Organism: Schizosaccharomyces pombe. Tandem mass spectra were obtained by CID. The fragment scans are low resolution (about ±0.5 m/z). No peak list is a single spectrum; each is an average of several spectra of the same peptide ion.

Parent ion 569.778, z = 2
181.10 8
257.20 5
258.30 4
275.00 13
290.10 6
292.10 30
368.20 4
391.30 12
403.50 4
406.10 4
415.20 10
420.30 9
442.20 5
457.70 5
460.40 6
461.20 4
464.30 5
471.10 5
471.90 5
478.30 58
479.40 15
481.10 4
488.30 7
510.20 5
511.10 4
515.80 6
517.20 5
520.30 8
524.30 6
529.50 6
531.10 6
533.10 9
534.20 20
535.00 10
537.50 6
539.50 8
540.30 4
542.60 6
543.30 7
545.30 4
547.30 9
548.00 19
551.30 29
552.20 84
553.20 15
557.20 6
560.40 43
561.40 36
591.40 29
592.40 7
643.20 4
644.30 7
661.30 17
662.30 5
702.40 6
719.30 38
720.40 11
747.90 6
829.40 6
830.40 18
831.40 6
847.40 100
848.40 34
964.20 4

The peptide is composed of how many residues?
The peptide is 9 residues long.

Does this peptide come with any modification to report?
No, none.

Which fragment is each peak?
b(2)-NH3 (275.00); y(2) (290.10); b(2) (292.10); y(3) (391.30); y(7)-H2O++ (415.20); b(3) (420.30); y(4) (478.30); y(4) isotope (479.40); b(4)-NH3 (531.10); b(4) (548.00); p-H2O++ (560.40); y(5) (591.40); y(5) isotope (592.40); b(5)-H2O (643.20); b(5)-NH3 (644.30); b(5) (661.30); b(5) isotope (662.30); y(6)-NH3 (702.40); y(6) (719.30); y(6) isotope (720.40); y(7)-H2O (829.40); y(7)-NH3 (830.40); y(7) (847.40); y(7) isotope (848.40)

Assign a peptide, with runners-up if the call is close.
YQQQLSTDR, secure